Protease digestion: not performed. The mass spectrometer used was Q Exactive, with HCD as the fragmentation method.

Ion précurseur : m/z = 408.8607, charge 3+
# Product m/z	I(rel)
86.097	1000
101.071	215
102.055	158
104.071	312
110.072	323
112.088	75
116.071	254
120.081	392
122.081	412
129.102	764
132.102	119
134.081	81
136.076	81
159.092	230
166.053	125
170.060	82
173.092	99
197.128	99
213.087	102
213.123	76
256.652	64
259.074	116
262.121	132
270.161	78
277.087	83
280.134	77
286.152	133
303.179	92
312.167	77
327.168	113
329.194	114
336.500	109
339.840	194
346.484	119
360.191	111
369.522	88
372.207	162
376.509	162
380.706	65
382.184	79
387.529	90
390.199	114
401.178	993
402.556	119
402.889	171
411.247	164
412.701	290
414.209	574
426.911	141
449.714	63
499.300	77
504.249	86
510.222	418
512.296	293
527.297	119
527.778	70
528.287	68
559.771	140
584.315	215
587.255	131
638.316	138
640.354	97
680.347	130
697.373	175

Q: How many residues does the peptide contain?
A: Residue count: 9.

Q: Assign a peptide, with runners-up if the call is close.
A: REDWKSKEM(+15.99) (near certain)

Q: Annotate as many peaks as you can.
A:
102.055	Imm-E
112.088	Imm-R-NH3
159.092	Imm-W
166.053	y1
277.087	y2-H2O
286.152	b2
387.529	parent-CH4SO+++
401.178	b3
412.701	y6++
510.222	y4
587.255	b4
638.316	y5

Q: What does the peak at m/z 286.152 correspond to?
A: Peak at m/z 286.152, assigned b2: the first 2 residues (RE), charge 1+.

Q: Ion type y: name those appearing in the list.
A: y1, y4, y5 and y6.

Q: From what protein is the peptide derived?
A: DNA topoisomerase 1 (TOP1, P11387), residues 462 to 470.